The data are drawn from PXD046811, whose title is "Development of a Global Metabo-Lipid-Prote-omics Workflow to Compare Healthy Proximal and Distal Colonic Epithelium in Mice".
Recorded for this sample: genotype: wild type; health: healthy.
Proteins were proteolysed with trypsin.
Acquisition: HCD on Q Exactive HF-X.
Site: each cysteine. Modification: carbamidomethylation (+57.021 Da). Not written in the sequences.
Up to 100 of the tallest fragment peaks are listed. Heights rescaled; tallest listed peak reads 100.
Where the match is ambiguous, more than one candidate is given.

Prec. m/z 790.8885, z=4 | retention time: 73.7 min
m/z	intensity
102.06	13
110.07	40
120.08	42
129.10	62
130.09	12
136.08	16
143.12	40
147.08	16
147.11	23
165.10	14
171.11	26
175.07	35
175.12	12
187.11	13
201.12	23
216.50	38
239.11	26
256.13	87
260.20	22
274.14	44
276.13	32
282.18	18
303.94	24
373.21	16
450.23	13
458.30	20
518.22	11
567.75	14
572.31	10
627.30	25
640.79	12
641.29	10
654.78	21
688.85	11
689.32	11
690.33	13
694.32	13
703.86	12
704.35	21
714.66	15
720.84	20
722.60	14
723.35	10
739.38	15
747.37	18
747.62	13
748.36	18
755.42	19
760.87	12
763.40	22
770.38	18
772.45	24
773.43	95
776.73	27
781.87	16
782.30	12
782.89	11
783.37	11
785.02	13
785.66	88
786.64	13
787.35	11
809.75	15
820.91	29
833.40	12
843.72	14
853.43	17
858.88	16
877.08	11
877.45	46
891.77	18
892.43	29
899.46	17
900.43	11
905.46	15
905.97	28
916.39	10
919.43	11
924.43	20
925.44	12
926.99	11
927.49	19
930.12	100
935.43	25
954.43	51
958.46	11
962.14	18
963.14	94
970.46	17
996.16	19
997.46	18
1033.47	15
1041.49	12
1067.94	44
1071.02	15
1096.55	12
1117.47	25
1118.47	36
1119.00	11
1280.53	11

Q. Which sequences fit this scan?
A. SSVVDDMVHSNHVLYAPGERPDHCVVIK (99%)

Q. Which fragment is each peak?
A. imm E 102.06, imm H 110.07, y1-H2O 129.10, y1-NH3 130.09, imm Y 136.08, a2 147.08, y1 147.11, b2 175.07, b3-H2O 256.13, y2 260.20, b3 274.14, b4 373.21, b12²⁺ 654.78, y12²⁺ 703.86, y25⁴⁺ 722.60, y13²⁺ 739.38, y26⁴⁺ 747.37, y26⁴⁺ isotope 747.62, y6 755.42, b14²⁺ 760.87, y20³⁺ 776.73, precursor-NH3⁴⁺ 786.64, y21³⁺ 809.75, y14²⁺ 820.91, b15-H2O²⁺ 833.40, y22³⁺ 853.43, y15²⁺ 877.45, y23³⁺ 891.77, y16²⁺ 926.99, y16²⁺ isotope 927.49, y24³⁺ 930.12, y25³⁺ 963.14, y26³⁺ 996.16